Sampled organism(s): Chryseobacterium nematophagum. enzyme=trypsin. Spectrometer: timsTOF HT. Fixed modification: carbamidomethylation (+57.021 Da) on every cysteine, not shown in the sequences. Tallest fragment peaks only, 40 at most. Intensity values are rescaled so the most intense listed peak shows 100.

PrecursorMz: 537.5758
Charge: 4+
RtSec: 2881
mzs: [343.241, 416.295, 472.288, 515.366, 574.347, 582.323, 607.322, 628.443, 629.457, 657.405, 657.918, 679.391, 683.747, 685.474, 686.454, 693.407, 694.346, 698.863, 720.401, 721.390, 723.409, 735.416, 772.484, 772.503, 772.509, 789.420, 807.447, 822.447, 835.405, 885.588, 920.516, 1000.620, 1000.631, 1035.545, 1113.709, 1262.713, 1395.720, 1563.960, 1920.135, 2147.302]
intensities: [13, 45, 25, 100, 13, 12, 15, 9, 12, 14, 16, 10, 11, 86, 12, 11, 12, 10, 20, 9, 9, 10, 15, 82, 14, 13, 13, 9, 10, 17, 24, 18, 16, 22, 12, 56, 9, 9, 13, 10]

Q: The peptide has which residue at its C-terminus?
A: That is arginine (R).

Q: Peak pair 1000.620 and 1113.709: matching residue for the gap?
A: The spacing of 113.089 matches leucine or isoleucine (L/I), whose residue mass is 113.084.

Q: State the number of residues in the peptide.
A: Peptide length = 19 residues.

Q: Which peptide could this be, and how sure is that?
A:
1. VKDIQHISILDLSGIVIKR (almost certain)

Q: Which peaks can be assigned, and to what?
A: y3 +IKR = 416.295 | y4 +V = 515.366 | y5 +I = 628.443 | y6 +G = 685.474 | y6^2 = 343.241 | y7 +S = 772.503 | y8 +L = 885.588 | y9 +D = 1000.620 | y10 +L = 1113.709 | y12^2 +SI = 657.405 | y14 +HI = 1563.960 | y17 +DIQ = 1920.135 | b6 = 721.390 | b10^2 = 574.347 | b11 +D = 1262.713 | b12-18^2 = 679.391 | b13-17^2 = 723.409 | a6 = 693.407 | prec = 2147.302

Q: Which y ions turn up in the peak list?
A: y3, y4, y5, y6, y7, y8, y9, y10, y12, y14 and y17.

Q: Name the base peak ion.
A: At m/z 515.366 the ion is y4, which denotes the last 4 residues (VIKR), charge 1+.

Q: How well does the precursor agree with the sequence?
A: The calculated value is m/z 537.5782, and the resulting error is -4.5 ppm.